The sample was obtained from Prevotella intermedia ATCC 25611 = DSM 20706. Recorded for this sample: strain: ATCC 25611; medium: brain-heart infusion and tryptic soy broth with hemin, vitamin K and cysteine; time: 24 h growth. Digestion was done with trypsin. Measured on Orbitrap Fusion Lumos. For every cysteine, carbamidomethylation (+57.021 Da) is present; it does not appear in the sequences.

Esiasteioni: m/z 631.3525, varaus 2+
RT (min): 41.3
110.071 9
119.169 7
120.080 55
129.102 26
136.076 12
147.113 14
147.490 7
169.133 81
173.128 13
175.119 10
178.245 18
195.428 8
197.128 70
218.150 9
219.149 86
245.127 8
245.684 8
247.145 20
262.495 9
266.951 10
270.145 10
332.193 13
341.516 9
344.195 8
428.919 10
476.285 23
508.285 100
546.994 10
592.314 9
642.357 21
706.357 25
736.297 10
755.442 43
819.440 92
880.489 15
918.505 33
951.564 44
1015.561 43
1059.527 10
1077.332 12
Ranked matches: {"VFPVLNM(ox)LNAK": 0.99}
PTMs: oxidation on M7 | Monoisotopic mass: 1260.6900 Da | Error: +0.3 ppm | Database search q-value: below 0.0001 | Stretches of unproven order: V1-F2, M7-L8
Fragment matches: imm. F 120.080; y1-H2O 129.102; y1 147.113; PV-CO internal 169.133; PV internal 197.128; y2 218.150; a2 219.149; FP internal 245.127; b2 247.145; y3 332.193; b3 344.195; y9-CH4SO^2 476.285; y9^2 508.285; y5 592.314; y6-CH4SO 642.357; y6 706.357; y7-CH4SO 755.442; y7 819.440; y8 918.505; y9-CH4SO 951.564; y9 1015.561